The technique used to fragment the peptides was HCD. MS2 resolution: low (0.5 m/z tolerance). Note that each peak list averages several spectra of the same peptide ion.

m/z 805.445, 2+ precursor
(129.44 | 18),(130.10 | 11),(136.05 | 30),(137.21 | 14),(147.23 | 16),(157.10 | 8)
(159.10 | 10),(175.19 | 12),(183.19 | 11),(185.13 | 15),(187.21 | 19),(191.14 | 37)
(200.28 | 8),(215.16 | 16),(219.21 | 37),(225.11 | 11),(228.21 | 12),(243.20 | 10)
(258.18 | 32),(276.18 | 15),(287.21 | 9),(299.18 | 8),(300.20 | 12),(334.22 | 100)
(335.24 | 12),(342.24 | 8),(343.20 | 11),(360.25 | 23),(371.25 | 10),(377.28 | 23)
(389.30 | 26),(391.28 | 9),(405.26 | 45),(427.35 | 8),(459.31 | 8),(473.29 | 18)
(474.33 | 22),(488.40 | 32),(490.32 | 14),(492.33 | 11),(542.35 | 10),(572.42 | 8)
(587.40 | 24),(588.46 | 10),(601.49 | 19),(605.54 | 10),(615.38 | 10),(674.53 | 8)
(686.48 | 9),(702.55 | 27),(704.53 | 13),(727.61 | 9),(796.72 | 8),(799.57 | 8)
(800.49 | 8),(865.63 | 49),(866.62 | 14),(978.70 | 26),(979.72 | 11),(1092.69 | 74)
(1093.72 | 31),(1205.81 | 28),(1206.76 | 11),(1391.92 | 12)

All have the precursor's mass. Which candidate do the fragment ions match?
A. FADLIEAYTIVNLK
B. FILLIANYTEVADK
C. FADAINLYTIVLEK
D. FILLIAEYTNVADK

The answer is C, FADAINLYTIVLEK. Matching the b and y ions to the spectrum gives 5 for A, 1 for B, 14 for C and 3 for D.

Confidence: almost certain, 99%
Fragment annotation: 136.05 is immonium Y, 147.23 is y1, 191.14 is a2, 219.21 is b2, 276.18 is y2, 334.22 is b3, 377.28 is a4, 389.30 is y3, 405.26 is b4, 488.40 is y4, 490.32 is a5, 601.49 is y5, 615.38 is b6-NH3, 702.55 is y6, 796.72 is precursor-H2O++, 865.63 is y7, 866.62 is y7 isotope, 978.70 is y8, 979.72 is y8 isotope, 1092.69 is y9, 1093.72 is y9 isotope, 1205.81 is y10, 1206.76 is y10 isotope, 1391.92 is y12